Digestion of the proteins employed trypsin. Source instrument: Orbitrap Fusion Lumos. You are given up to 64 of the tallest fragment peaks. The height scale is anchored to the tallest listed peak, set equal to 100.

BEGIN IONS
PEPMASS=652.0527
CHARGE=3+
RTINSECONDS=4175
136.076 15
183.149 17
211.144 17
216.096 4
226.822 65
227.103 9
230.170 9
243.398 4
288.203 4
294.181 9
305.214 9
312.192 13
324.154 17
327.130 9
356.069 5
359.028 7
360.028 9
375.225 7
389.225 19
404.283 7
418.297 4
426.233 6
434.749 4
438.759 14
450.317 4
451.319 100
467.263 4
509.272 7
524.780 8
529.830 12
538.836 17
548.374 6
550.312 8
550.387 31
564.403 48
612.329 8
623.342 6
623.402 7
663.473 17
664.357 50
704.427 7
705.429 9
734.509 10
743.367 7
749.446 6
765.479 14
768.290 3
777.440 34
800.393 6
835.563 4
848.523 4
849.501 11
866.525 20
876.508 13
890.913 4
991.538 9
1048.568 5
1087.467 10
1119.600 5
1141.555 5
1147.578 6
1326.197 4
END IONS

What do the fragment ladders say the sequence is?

Precursor m/z 652.0527 at 3+ works out to 1953.136 Da neutral mass.

Reading from the C-terminal end, the y series starts at water plus a proton (19.018):
y1 451.319: +432.301 = K(+304.21)
y2 564.403: +113.084 = L/I
y3 663.473: +99.070 = V
y4 734.509: +71.036 = A
y5 835.563: +101.054 = T
Gap between the last y ion and the whole peptide (MH+): 1118.58 = a stretch that the mass alone does not identify

b-ion series, N-terminus onward, starting at 1.007 (a proton):
b ion 550.312: +549.305 = tentatively M + N, after taking off the terminal +304.21, order unknown
b ion 664.357: +114.045 = N
b ion 777.440: +113.083 = L/I
b ion 876.508: +99.068 = V
b ion 991.538: +115.030 = maybe D
b ion 1048.568: +57.030 = G
b ion 1119.600: +71.032 = A

Putting the steps together: {549.305}NLV{115.030}GATAVLK(tmtpro). This is not a full sequence. Leu and Ile weigh the same, so both are written L.

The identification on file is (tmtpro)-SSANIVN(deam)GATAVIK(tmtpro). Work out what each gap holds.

Gap 549.305 -> (tmtpro)-SSA (549.308)
Gap 115.030 -> N(deam) (115.027)
The whole peptide comes to 1953.139 Da, against 1953.136 measured.

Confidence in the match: 99%
Interpreted peaks:
ion	m/z
y1	451.319
y2	564.403
y3	663.473
y4	734.509
y5	835.563
b3	550.312
b4	664.357
b5	777.440
b6	876.508
b7	991.538
b8	1048.568
b9	1119.600
a5	749.446
whole tag	305.214